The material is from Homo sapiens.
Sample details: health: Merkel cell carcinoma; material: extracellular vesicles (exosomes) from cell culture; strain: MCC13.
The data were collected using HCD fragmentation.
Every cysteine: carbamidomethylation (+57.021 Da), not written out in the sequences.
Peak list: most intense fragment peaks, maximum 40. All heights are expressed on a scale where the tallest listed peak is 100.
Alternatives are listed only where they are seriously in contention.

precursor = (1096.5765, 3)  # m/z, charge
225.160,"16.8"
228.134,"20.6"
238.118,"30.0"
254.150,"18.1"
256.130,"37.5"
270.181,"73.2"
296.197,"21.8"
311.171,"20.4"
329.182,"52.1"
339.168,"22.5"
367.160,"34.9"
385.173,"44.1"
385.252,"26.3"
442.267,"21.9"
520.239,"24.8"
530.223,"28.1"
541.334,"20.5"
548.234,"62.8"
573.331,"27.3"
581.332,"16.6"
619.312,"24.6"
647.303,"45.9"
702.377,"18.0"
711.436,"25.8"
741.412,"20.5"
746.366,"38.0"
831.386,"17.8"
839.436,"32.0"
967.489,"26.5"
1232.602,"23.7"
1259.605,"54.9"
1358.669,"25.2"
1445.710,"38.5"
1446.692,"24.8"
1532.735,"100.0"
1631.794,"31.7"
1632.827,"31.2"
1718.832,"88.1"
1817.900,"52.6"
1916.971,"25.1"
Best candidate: AVVLTNLLPGTEYVVSVSSVYEQHESTPLR, very strong
PTMs: none; Chemical formula: C147H235N37O48; Intensity explained: 77%; Bond coverage: 16 of 29; From protein: Fibronectin (FN1, P02751); Neutral mass: 3286.708 Da; Order taken from the database: A1-V3, L4-L7, P9-Y13, Y21-E22, S26-T27, P28-R30
Interpreted peaks: y13 at 1532.74, y15 at 1718.83, b3 at 270.18, int(PGTEY) at 548.23, y10 at 1259.61, y16 at 1817.90, int(LTN) at 329.18, int(PGTEYV) at 647.30, int(PGTE) at 385.17, y12 at 1445.71, int(PGT) at 256.13, y7 at 839.44, y14 at 1631.79, int(PGT-H2O) at 238.12, y5 at 573.33, y8 at 967.49, y3 at 385.25, b7 at 711.44, y11 at 1358.67, y17 at 1916.97, int(VYEQ) at 520.24, y22²⁺ at 1232.60, int(LTNL) at 442.27, int(NL) at 228.13, int(LTN-H2O) at 311.17, y6 at 702.38, b6-NH3 at 581.33